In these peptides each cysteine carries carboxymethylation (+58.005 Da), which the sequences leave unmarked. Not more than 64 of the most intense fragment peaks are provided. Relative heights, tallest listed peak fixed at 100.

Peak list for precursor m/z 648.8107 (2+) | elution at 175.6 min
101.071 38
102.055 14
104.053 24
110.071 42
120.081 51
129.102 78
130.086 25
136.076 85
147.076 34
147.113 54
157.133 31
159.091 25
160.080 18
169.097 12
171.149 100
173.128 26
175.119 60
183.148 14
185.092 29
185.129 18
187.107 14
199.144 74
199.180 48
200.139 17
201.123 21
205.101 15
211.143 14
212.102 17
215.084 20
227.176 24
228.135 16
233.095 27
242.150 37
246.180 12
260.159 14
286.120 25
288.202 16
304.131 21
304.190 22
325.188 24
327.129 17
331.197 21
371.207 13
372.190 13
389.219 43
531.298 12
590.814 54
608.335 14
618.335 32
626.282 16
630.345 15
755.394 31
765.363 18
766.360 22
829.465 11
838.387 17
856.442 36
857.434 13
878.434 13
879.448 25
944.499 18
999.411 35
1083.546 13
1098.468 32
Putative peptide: VVVCDN[Deamidated]GTGFVK
P(correct): 0.95
Formula: C56H89N13O20S
Calculated monoisotopic mass: 1295.6068 Da
Matched intensity: 28%
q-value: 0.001
Neutral mass: 1295.607 Da
Labelled peaks: 120.081 [imm. F], 129.102 [y1-H2O], 130.086 [y1-NH3], 147.113 [y1], 171.149 [a2], 199.144 [b2], 246.180 [y2], 608.335 [y6], 838.387 [y8], 999.411 [y9], 1098.468 [y10]

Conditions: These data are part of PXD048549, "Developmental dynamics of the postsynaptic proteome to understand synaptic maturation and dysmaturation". Species in the dataset: Callithrix jacchus and Mus musculus. Recorded for this sample: health: normal; time: adult; extract: postsynaptic density fraction. Enzyme used for proteolysis: trypsin. Recorded with HCD fragmentation (instrument: Q Exactive HF-X).